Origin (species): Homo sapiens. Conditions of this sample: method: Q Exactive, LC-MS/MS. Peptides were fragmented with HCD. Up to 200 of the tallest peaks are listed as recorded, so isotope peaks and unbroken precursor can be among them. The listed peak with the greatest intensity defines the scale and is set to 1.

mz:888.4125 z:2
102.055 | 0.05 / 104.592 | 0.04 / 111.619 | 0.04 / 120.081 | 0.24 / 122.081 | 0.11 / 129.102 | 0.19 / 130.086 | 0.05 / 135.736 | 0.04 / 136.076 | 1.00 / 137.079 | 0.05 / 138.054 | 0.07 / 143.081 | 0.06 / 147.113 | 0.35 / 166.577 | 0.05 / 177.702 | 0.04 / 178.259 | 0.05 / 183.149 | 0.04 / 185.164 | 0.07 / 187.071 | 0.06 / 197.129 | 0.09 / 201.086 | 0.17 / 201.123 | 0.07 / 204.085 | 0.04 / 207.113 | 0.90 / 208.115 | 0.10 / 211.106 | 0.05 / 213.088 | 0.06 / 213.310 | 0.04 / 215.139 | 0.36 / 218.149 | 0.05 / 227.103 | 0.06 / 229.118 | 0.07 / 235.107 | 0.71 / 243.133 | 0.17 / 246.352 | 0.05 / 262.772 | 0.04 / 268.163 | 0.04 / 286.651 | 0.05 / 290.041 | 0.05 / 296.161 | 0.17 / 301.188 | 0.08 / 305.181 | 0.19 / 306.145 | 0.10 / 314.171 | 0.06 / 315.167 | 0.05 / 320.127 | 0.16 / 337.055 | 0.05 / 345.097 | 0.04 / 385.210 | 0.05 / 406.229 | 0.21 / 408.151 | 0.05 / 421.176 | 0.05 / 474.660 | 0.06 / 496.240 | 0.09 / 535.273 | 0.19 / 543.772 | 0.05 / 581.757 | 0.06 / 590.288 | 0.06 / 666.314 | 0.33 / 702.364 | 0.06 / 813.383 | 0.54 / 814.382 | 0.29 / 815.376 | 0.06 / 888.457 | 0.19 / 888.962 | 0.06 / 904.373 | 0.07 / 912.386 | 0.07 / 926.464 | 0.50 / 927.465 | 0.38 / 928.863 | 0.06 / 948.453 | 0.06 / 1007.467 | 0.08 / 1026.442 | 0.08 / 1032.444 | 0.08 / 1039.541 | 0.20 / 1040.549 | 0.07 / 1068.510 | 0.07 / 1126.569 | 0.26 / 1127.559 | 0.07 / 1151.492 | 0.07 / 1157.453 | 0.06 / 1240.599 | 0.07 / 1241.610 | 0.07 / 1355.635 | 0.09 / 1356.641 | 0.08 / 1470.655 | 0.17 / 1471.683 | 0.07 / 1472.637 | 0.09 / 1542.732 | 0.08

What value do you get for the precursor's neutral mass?
1774.810 Da, i.e. (m/z − 1.00728) × 2.

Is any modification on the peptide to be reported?
No modifications to list.

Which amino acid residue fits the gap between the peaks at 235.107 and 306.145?
A gap of 71.038 fits alanine (A), residue mass 71.037.

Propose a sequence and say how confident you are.
AYADDNSLLFMETSAK
P(correct): 99%
Could also be: none

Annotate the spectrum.
147.11 (y1), 218.15 (y2), 305.18 (y3), 406.23 (y4), 535.27 (y5), 666.31 (y6), 813.38 (y7), 926.46 (y8), 1039.54 (y9), 1126.57 (y10), 1240.60 (y11), 1355.64 (y12), 1470.66 (y13), 235.11 (b2), 306.15 (b3), 421.18 (b4), 129.10 (y1-H2O), 130.09 (y1-NH3), 201.12 (y2-NH3), 207.11 (a2), 187.07 (int AD), 315.17 (int NSL), 102.06 (E immonium), 120.08 (F immonium), 136.08 (Y immonium), 137.08 (Y immonium iso1), 208.12 (a2 iso1), 814.38 (y7 iso1), 927.47 (y8 iso1), 1040.55 (y9 iso1), 1241.61 (y11 iso1), 1356.64 (y12 iso1)

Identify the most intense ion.
Ion: Y immonium. m/z: 136.076. Corresponds to the immonium ion of tyrosine.

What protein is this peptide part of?
Ras-related protein Rab-5B (RAB5B, P61020), residues 150 to 165 (not unique: other genes encoding it, 1).

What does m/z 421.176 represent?
Identity of m/z 421.176: b4 - the first 4 residues (AYAD), charge 1+.